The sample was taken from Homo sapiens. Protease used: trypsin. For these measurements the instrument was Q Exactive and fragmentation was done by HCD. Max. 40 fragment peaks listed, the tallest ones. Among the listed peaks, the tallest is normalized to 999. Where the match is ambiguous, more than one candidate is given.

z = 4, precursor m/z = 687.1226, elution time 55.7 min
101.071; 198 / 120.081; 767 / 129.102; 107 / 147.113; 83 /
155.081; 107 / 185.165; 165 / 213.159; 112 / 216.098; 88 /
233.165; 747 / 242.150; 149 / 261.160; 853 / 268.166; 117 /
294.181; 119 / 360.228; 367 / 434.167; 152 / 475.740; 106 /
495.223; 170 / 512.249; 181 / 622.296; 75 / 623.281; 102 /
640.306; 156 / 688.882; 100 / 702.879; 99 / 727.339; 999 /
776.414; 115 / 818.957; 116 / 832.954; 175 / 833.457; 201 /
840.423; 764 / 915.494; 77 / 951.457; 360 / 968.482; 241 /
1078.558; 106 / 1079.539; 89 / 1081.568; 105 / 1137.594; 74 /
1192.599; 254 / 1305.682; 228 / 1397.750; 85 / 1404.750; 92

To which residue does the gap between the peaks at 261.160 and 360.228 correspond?
Gap of 99.068 observed, consistent with residue mass 99.068 for valine (V).

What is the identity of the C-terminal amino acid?
Lysine, K.

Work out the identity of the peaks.
  147.113 y(1) +K
  294.181 y(2) +F
  512.249 y(3) +W(diox)
  640.306 y(4) +Q
  727.339 y(5) +S
  840.423 y(6) +L
  968.482 y(7) +Q
  1081.568 y(8) +L
  261.160 b(2) +FL
  360.228 b(3) +V
  1397.750 b(11)
  776.414 b(13)++ +PG
  832.954 b(14)++ +I
  129.102 y(1)-H2O
  495.223 y(3)-NH3
  622.296 y(4)-H2O
  623.281 y(4)-NH3
  951.457 y(7)-NH3
  475.740 y(7)-H2O++
  233.165 a(2)
  155.081 int(PG)
  185.165 int(LV-CO)
  213.159 int(LV)
  216.098 int(SQ)
  242.150 int(LQ)
  268.166 int(PGI)
  434.167 int(SQW(diox))
  101.071 immonium Q
  120.081 immonium F
  833.457 b(14)++ 13C

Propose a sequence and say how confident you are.
FLVLNYKDKFEPGILQLSQW(diox)FK, fairly confident